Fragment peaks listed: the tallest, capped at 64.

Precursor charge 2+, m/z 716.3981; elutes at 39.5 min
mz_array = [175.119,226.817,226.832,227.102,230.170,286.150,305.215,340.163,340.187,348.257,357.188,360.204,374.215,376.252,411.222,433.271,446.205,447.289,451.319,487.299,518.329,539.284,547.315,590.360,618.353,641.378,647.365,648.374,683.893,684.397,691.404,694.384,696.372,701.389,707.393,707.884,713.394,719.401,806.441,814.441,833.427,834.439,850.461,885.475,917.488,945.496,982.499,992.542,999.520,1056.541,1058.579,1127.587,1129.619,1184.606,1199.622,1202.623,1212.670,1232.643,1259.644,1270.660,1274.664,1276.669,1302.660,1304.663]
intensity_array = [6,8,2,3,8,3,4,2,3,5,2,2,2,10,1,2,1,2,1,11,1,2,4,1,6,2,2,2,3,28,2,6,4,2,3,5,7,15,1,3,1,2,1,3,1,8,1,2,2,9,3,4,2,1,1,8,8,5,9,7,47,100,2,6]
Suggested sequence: [+304.2071]-AGNATPELAQR (confidence 99%)
PTMs: a TMTpro tag on the N-terminus | Formula: C54[13C]7H103N17[15N]2O20 | Monoisotopic mass: 1430.7802 Da | Mass error: +1.0 ppm | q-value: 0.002 | Measured neutral mass: 1430.782 Da | Stretches of unproven order: P6-E7
Labelled peaks: {"719.401": "b5", "487.299": "y4", "376.252": "b1", "1056.541": "y10", "945.496": "b7", "713.394": "y6", "175.119": "y1", "618.353": "b4", "707.884": "precursor-17^2+", "348.257": "a1", "547.315": "b3", "696.372": "y6-17", "305.215": "tag ion", "707.393": "precursor-18^2+", "814.441": "y7", "885.475": "y8", "1058.579": "b8", "286.150": "y2-17", "340.187": "internal-PEL", "701.389": "b5-18", "433.271": "b2", "1129.619": "b9", "999.520": "y9", "691.404": "a5", "374.215": "y3", "357.188": "y3-17", "539.284": "internal-PELAQ", "590.360": "a4", "411.222": "internal-PELA", "982.499": "y9-17"}

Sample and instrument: Digestion protease: trypsin. Mass spectrometer used: Orbitrap Fusion Lumos.